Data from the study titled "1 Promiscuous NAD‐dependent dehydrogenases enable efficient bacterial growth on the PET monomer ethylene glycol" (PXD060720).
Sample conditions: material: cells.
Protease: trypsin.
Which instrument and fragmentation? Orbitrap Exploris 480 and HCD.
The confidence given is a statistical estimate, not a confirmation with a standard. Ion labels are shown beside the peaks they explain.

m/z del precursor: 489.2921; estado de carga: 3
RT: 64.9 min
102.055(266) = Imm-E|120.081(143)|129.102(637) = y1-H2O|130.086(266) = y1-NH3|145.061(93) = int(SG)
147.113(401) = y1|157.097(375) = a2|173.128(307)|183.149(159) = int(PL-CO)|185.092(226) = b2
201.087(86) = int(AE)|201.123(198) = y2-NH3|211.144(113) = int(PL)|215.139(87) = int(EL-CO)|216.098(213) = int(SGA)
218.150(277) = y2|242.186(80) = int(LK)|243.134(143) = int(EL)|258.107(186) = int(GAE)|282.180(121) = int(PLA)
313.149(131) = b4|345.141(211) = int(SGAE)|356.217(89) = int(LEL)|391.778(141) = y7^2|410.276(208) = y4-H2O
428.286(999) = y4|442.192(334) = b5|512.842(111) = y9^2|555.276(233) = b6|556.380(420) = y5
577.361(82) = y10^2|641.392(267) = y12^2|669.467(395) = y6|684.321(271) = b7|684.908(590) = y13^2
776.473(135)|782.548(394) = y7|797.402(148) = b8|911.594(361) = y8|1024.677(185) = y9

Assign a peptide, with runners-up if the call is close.
PSGAELELLKPLAK, 99%

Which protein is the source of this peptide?
Extracellular solute-binding protein, family 5 (Pden_1807, A1B310), residues 425 to 438.

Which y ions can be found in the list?
y1, y2, y4, y5, y6, y7, y8, y9, y10, y12 and y13.

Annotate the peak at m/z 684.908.
The ion y13^2 accounts for m/z 684.908: the last 13 residues (SGAELELLKPLAK), charge 2+.